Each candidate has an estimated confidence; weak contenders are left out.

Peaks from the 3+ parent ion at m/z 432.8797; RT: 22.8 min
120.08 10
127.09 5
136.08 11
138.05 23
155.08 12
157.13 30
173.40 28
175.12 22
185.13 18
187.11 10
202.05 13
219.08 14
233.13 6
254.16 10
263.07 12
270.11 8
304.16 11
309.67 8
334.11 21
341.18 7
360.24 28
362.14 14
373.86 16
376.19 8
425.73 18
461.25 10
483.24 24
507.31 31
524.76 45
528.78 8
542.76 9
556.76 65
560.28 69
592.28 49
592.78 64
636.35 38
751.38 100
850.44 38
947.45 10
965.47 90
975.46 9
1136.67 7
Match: IAM(ox)DVDEFGKR
Match probability: 99%
PTMs: oxidation on M3; Molecular formula: C55H89N15O19S; Error: -0.6 ppm; Intensity explained: 80%; Species: Ferrimicrobium acidiphilum; Precursor neutral mass: 1295.617 Da
Matched peaks: y1 (175.12); y3 (360.24); y4 (507.31); y4(2+) (254.16); y5 (636.35); y6 (751.38); y6(2+) (376.19); y7 (850.44); y7(2+) (425.73); y8 (965.47); y8(2+) (483.24); y9(2+) (556.76); y10(2+) (592.28); b2 (185.13); y5-H2O(2+) (309.67); y9-CH4SO(2+) (524.76); y10-CH4SO(2+) (560.28); a2 (157.13); int. AM(ox) (219.08); int. M(ox)D (263.07); int. AM(ox)D (334.11); int. M(ox)DV (362.14); imm F (120.08); y10(2+) isotope (592.78)

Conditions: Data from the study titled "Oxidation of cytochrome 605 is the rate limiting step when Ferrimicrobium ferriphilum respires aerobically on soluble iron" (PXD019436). Sample from Ferrimicrobium acidiphilum DSM 19497. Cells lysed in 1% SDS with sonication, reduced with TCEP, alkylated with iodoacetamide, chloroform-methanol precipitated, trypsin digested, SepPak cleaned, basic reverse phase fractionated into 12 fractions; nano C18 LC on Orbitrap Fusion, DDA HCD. Peptides were generated by digestion with trypsin. Fragmentation was carried out by HCD, with Orbitrap Fusion as the instrument.